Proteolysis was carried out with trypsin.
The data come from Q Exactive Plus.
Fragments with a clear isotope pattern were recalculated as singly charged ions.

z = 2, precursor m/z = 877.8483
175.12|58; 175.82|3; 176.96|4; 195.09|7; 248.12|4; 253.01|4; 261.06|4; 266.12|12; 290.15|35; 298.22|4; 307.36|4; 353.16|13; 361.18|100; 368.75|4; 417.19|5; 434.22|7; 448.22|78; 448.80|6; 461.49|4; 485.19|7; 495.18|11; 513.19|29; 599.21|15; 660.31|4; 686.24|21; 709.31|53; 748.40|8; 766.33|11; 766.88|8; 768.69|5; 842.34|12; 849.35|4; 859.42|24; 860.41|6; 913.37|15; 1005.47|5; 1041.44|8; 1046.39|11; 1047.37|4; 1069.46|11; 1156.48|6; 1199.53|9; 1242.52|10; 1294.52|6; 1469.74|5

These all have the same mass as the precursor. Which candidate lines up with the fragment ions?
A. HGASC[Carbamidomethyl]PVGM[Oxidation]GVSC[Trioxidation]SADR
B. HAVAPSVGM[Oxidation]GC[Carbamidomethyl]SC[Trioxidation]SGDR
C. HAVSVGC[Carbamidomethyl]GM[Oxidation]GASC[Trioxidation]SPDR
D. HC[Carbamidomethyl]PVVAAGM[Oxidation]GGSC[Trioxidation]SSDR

Final answer: A, HGASC[Carbamidomethyl]PVGM[Oxidation]GVSC[Trioxidation]SADR. A count of matched b and y ions gives 18 for A, 2 for B, 2 for C and 2 for D.

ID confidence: 90%
Fragment annotation:
* 175.12 = y1
* 195.09 = b2
* 248.12 = b3-18
* 266.12 = b3
* 290.15 = y2
* 353.16 = b4
* 361.18 = y3
* 448.22 = y4
* 485.19 = a5
* 513.19 = b5
* 599.21 = y5
* 686.24 = y6
* 709.31 = b7
* 766.33 = b8
* 842.34 = y8
* 913.37 = b9
* 1046.39 = y10
* 1069.46 = b11
* 1156.48 = b12
* 1242.52 = y12